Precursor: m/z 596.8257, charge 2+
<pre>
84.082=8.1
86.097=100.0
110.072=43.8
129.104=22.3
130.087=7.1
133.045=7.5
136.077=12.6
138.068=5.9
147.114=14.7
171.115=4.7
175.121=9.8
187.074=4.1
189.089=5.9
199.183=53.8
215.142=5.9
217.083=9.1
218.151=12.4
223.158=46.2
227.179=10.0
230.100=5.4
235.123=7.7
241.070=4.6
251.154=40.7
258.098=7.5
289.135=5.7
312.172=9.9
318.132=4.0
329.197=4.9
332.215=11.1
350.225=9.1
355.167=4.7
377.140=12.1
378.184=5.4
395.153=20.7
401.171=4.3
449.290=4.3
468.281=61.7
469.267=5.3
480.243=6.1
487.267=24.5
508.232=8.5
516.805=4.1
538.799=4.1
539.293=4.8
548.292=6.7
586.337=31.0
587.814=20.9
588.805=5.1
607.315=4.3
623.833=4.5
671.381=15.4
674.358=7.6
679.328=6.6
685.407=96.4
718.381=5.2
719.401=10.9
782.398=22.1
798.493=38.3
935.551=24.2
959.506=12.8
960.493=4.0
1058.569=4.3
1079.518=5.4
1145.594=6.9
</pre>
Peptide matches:
1. C[Carbamidomethyl]PHIVVGTPGR: 99%
Chemical formula: C51H85N17O14S
Theoretical neutral mass: 1191.6183 Da
Precursor mass error: +15.6 ppm
Intensity explained: 62%
Source protein: Spliceosome RNA helicase DDX39B (DDX39B, Q13838)
Explained peaks: L/I immonium at 86.097; H immonium at 110.072; a1 at 133.045; y1 at 175.121; internal HI-CO at 223.158; a2 at 230.100; internal PH at 235.123; internal HI at 251.154; y3-NH3 at 312.172; y3 at 329.197; internal HIV at 350.225; b3-H2O at 377.140; b3 at 395.153; internal HIVV at 449.290; y9++ at 468.281; y5 at 487.267; y10++ at 516.805; y6 at 586.337; parent-H2O++ at 587.814; y7 at 685.407; y8 at 798.493; y9 at 935.551

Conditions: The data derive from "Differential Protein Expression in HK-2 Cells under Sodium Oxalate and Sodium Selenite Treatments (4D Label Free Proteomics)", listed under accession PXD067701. Sample organism: Homo sapiens. Conditions of this sample: strain: HK-2; material: cells. The protein sample was treated with trypsin for digestion. The mass spectrometer used was Q Exactive, with HCD as the fragmentation method.